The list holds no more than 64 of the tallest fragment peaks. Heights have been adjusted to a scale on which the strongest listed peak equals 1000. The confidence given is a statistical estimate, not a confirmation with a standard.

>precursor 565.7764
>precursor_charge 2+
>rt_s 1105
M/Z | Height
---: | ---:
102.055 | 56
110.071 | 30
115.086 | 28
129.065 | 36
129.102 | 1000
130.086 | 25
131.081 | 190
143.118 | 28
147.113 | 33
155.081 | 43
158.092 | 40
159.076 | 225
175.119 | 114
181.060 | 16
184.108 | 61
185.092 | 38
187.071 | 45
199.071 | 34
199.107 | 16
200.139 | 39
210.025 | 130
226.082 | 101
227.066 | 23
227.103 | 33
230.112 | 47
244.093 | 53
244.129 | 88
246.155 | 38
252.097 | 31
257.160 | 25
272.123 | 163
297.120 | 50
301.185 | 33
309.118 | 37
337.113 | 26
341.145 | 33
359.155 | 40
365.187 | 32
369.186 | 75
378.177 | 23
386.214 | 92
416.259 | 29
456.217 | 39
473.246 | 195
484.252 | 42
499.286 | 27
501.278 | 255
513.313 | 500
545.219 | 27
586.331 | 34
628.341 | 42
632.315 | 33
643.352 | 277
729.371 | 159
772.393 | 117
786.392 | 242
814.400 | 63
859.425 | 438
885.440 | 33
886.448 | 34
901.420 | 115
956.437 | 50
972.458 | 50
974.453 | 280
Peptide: (cam)-VDSEGISPNR, probability 0.85
Chemical formula: C45H75N15O19
Monoisotopic mass: 1129.5364 Da
Explained intensity: 55%
Bonds covered: 8 of 9
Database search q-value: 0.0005
Observed mass: 1129.538 Da
Annotation:
  175.119 y1
  386.214 y3
  473.246 y4
  586.331 y5
  643.352 y6
  772.393 y7
  859.425 y8
  974.453 y9
  272.123 b2
  359.155 b3
  545.219 b5
  956.437 b9
  158.092 y1-NH3
  369.186 y3-NH3
  456.217 y4-NH3
  341.145 b3-H2O
  129.102 a1
  244.129 a2
  159.076 internal-EG-CO
  185.092 internal-SP
  187.071 internal-EG
  102.055 imm E

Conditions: Organism(s): Mus musculus. Experimental condition: material: intestinal crypt protein extract; treatment: circDmbt1 RNA probe pull-down; extract: biotin RNA probe pull-down eluate. Digestion was done with trypsin. Instrument used: Q Exactive. Fragmentation used: HCD.